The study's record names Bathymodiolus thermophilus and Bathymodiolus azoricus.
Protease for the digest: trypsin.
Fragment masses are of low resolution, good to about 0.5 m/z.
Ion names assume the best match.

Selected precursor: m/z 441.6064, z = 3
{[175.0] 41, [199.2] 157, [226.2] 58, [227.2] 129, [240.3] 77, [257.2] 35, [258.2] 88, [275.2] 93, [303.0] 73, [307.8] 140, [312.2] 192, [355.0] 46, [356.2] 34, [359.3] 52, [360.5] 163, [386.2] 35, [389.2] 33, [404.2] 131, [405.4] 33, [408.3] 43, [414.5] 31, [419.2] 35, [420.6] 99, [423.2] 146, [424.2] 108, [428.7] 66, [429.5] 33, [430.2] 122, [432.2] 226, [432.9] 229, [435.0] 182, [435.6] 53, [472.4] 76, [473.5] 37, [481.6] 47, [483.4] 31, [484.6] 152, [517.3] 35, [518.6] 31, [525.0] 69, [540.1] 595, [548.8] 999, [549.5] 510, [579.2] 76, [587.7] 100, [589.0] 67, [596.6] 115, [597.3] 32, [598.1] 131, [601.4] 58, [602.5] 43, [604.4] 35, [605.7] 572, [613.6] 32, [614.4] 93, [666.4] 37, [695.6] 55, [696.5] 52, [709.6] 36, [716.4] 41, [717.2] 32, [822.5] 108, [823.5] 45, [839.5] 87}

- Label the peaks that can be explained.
  275.2,y2 +QK
517.3,y4 +LE
614.4,y5 +P
307.8,y5^2
839.5,y7 +PK
420.6,y7^2
484.6,y8^2 +K
548.8,y9^2 +E
605.7,y10^2 +L
227.2,b2 +LL
709.6,b6
525.0,b9^2 +PLE
589.0,b10^2 +Q
258.2,y2-17
822.5,y7-17
199.2,a2
823.5,y7-17 M+1

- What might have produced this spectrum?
  LLEKPKPLEQK 0.99

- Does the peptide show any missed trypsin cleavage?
  No missed sites.

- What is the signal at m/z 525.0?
  Assignment for m/z 525.0: b9^2, i.e. the first 9 residues (LLEKPKPLE), charge 2+.

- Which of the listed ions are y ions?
  y2, y4, y5, y7, y8, y9 and y10.

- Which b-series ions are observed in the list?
  b2, b6, b9 and b10.